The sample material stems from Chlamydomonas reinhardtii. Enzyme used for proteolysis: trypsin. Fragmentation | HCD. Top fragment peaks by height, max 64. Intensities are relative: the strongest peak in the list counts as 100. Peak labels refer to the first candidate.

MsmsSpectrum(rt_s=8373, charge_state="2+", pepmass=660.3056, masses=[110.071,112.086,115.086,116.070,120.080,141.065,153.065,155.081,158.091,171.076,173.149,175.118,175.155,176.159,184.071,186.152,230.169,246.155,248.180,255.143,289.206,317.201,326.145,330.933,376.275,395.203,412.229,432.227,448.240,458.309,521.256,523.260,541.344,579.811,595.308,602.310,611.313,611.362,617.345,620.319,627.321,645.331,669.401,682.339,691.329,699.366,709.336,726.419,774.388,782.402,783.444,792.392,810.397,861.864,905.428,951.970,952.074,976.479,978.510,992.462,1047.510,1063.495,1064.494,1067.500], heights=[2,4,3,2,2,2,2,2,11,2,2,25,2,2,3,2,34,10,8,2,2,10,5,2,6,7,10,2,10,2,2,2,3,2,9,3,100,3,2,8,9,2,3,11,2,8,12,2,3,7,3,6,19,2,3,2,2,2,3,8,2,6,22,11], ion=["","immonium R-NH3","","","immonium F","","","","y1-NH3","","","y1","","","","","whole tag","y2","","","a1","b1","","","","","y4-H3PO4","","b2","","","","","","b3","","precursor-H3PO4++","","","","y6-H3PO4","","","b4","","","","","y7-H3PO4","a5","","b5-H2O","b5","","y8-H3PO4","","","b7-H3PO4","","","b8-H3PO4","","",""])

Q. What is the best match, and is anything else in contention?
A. (+229.16)-SMFSQPS(+79.97)AR
P(correct): 99%

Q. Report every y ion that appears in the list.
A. y1 and y2.

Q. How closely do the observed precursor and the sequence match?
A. +1.7 ppm, based on a calculated m/z of 660.3045.

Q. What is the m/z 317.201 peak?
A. The peak at m/z 317.201 is the ion b1, which here means the first residue (S), charge 1+.

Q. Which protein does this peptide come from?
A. Uncharacterized protein (CHLRE_17g740261v5, A0A2K3CRP4), residues 43 to 51.